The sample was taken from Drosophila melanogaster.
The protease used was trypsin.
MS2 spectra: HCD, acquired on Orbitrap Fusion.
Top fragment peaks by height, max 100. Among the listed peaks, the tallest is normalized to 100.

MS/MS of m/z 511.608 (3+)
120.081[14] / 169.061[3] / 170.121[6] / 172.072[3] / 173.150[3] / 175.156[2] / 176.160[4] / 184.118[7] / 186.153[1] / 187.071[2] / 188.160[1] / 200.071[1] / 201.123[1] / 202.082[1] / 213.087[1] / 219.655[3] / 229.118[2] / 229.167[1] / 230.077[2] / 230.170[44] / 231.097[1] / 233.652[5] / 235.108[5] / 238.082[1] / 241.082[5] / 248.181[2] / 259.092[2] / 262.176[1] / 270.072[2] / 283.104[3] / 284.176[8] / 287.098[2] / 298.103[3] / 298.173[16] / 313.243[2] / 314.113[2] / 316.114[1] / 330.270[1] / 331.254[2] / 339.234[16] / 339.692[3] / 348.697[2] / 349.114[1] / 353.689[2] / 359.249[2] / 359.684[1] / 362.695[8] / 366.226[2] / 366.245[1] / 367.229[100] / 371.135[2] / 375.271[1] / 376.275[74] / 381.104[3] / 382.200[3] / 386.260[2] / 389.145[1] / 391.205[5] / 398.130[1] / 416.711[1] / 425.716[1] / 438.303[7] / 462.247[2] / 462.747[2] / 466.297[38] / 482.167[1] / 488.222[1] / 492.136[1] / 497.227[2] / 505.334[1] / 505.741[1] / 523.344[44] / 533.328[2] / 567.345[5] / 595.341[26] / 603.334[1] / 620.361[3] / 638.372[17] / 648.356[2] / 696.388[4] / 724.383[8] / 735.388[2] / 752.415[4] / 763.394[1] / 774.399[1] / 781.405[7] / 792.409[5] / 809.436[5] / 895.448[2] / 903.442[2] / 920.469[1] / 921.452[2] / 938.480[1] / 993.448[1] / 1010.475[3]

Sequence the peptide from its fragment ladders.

The neutral mass is 1531.802 Da for the 3+ precursor at m/z 511.608.

y-ion series, C-terminus onward, starting at 19.018 (water plus a proton):
y1 376.275: +357.257 = K(+229.16)
y2 523.344: +147.069 = F
y3 638.372: +115.028 = D
y4 752.415: +114.043 = N
y5 809.436: +57.021 = G
y6 938.480: +129.044 = E
Beyond the last y ion, up to the whole peptide (MH+): 594.33 = a gap (residues unknown)

Stepping through the b ions from the N-terminus, beginning from a proton (1.007):
b1 367.229: +366.222 = H with the terminal +229.16
b2 466.297: +99.068 = V
b3 595.341: +129.044 = E
b4 724.383: +129.042 = E
b5 781.405: +57.022 = G
b6 895.448: +114.043 = N
b7 1010.475: +115.027 = D
Difference between MH+ less water and the last b ion: 504.32 = perhaps F + K(+229.16) (order unknown)

The match is the peptide (tmt)-HVEEGNDFK(tmt). Its calculated mass is 1531.804 Da.

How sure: very strong
Assigned peaks: 120.08 [F immonium], 169.06 [EG-H2O internal], 172.07 [GN internal], 184.12 [b1²⁺], 187.07 [EG internal], 201.12 [VE-CO internal], 202.08 [ND-CO internal], 229.12 [VE internal], 230.08 [ND internal], 230.17 [whole tag], 231.10 [EE-CO internal], 233.65 [b2²⁺], 241.08 [EE-H2O internal], 259.09 [EE internal], 262.18 [y2²⁺], 287.10 [GND internal], 298.10 [EEG-H2O internal], 298.17 [b3²⁺], 316.11 [EEG internal], 339.23 [a1], 353.69 [b4-H2O²⁺], 359.25 [y1-NH3], 362.70 [b4²⁺], 367.23 [b1], 376.28 [y1], 382.20 [b5-H2O²⁺], 391.21 [b5²⁺], 438.30 [a2], 466.30 [b2], 497.23 [b7-NH3²⁺], 505.33 [y2-H2O], 505.74 [b7²⁺], 523.34 [y2], 567.35 [a3], 595.34 [b3], 620.36 [y3-H2O], 638.37 [y3], 696.39 [a4], 724.38 [b4], 735.39 [y4-NH3], 752.42 [y4], 763.39 [b5-H2O], 781.41 [b5], 792.41 [y5-NH3], 809.44 [y5], 895.45 [b6], 920.47 [y6-H2O], 921.45 [y6-NH3], 938.48 [y6], 993.45 [b7-NH3], 1010.48 [b7]